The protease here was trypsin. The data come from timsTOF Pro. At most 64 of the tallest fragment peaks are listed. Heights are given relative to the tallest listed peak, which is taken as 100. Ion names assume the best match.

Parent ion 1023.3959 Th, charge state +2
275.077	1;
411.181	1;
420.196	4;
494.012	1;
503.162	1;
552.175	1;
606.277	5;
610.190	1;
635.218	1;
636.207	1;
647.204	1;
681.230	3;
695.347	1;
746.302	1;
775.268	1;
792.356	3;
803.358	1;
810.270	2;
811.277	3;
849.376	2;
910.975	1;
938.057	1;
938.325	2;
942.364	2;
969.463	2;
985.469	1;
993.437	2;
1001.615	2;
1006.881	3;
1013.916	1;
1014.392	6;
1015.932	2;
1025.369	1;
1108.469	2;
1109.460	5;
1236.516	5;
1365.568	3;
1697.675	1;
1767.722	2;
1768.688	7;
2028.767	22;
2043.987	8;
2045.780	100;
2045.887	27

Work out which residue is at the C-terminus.
Arginine (R).

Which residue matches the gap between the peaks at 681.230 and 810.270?
With a residue mass of 129.043, glutamate (E) matches the gap of 129.040.

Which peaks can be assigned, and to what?
- 2045.780: p
- 1014.392: p-H2O++
- 1236.516: y10
- 606.277: y4
- 420.196: y3
- 1365.568: y11
- 792.356: y5
- 681.230: b6
- 810.270: b7
- 938.325: b8
- 849.376: y6
- 993.437: y8
- 1108.469: y9
- 610.190: b5

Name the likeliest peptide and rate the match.
YDGNC(cam)AEQDGSGWWMNR - confident, 99%

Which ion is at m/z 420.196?
mz=420.196; ion=y3; description=the last 3 residues (MNR), charge 1+